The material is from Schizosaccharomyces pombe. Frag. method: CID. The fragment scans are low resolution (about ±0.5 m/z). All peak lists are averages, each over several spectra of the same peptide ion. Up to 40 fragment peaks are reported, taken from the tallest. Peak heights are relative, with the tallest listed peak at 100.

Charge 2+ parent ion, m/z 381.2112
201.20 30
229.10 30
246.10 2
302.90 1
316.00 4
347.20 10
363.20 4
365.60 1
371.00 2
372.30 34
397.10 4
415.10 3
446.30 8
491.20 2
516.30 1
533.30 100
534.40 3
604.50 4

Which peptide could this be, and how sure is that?
  DISVTAR: very high, 98%

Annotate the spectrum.
201.20 a(2); 229.10 b(2); 246.10 y(2); 316.00 b(3); 347.20 y(3); 372.30 prec-H2O++; 397.10 b(4)-H2O; 415.10 b(4); 446.30 y(4); 533.30 y(5); 534.40 y(5) isotope

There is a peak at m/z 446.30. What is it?
Peak m/z 446.30 -> y(4): the last 4 residues (VTAR), charge 1+.